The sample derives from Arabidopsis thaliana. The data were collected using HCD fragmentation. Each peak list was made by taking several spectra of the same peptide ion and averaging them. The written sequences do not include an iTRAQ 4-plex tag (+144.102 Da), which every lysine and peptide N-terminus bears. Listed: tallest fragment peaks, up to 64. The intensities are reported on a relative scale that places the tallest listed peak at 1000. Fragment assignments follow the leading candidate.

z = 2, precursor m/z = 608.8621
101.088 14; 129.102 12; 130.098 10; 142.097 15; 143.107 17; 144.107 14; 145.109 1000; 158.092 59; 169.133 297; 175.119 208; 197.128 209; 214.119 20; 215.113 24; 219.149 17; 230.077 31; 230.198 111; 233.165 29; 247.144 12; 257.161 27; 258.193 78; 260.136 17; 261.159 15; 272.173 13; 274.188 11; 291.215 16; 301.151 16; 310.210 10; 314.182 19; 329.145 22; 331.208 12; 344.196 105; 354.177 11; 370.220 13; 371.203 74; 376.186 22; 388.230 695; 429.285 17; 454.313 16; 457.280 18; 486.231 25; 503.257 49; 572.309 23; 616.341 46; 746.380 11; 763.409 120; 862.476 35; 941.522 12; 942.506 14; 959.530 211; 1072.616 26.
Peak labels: 175.119 (y1 +R), 274.188 (y2 +V), 331.208 (y3 +G), 388.230 (y4 +G), 503.257 (y5 +D), 616.341 (y6 +L), 763.409 (y7 +F), 862.476 (y8 +V), 959.530 (y9 +P), 258.193 (b1 +I), 454.313 (b3 +PV), 158.092 (y1-17), 257.161 (y2-17), 314.182 (y3-17), 370.220 (y4-18), 371.203 (y4-17), 486.231 (y5-17), 746.380 (y7-17), 941.522 (y9-18), 942.506 (y9-17), 230.198 (a1), 169.133 (int. PV-28), 197.128 (int. PV), 214.119 (int. GGV), 219.149 (int. VF-28), 230.077 (int. DGG), 233.165 (int. FL-28), 247.144 (int. VF), 261.159 (int. FL), 329.145 (int. DGGV), 344.196 (int. PVF), 376.186 (int. FLD), 457.280 (int. PVFL), 572.309 (int. PVFLD), 145.109 (cleaved tag)
Proposed peptides:
#1 IPVFLDGGVR - 0.99
Modified residues: only the fixed ones
Elemental formula: C54[13C]3H93N14[15N]O14
Monoisotopic mass: 1215.7097 Da
Matched intensity: 94%
Bonds covered: 9 of 9